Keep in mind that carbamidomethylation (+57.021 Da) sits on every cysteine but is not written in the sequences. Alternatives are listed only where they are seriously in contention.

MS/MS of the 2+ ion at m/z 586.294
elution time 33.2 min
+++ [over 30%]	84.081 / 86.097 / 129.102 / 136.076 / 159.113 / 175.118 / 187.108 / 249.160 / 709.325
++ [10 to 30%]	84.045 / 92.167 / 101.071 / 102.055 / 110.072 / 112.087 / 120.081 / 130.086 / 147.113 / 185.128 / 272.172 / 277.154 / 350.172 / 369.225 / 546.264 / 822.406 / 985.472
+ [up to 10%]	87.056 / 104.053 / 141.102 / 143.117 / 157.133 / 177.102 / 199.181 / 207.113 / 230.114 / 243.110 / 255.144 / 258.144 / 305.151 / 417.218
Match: SVYIYENQR, secure, 99%
Modifications: none
Explained intensity: 66%
From protein: Tectonin beta-propeller repeat-containing protein 1 (Tecpr1, Q80VP0)
Species: Mus musculus
Observed mass: 1170.573 Da
Order not shown by the fragments: S1-V2, N7-Q8
Peaks accounted for:
- imm Y, 136.076
- imm L/I, 86.097
- y5, 709.325
- a2, 159.113
- internal-YI-CO, 249.160
- y1, 175.118
- b2, 187.108
- y7, 985.472
- imm E-H2O, 84.045
- b3, 350.172
- imm Q, 101.071
- y6, 822.406
- y4, 546.264
- internal-YI, 277.154
- imm R-NH3, 112.087
- imm E, 102.055
- imm N, 87.056
- y3, 417.218
- internal-NQ, 243.110

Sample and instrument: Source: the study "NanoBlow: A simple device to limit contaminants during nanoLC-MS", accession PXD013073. Species of origin: Mus musculus. Sample conditions: material: brain tryptic digest; dose: 100 ng peptide injected. Digestion protease: trypsin. Mass spectrometer Q Exactive, fragmentation HCD.